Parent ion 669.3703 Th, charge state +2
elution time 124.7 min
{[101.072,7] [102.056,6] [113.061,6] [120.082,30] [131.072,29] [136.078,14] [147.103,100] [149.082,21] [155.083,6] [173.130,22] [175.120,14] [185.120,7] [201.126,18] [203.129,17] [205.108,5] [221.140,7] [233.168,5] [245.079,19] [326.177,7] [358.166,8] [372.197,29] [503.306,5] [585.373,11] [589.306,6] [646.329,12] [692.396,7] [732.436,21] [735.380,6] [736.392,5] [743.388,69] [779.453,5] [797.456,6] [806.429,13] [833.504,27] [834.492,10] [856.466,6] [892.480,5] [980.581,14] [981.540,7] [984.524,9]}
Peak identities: 175.120 (y1 +R); 585.373 (y5); 732.436 (y6 +F); 833.504 (y7 +T); 980.581 (y8 +F); 245.079 (b2 +ED); 358.166 (b3 +L); 102.056 (a1); 120.082 (imm(F))
Top candidate: EDLFTFSPILR (99%)
Mods: none
Formula: C63H96N14O18
Theoretical neutral mass: 1336.7027 Da
Mass error: +17.4 ppm
Backbone bonds with an ion: 6 of 10
Source protein: Heme A synthase COX15 (COX15, Q7KZN9)
Residues: 303-313
Measured neutral mass: 1336.726 Da
Cleavage: one end was not made by the enzyme

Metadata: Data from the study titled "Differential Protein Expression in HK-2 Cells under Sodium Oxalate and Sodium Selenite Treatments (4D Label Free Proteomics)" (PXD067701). The biological source of the sample is Homo sapiens. Recorded for this sample: strain: HK-2; material: cells. The protease here was trypsin. Acquisition details: instrument Q Exactive, fragmentation HCD.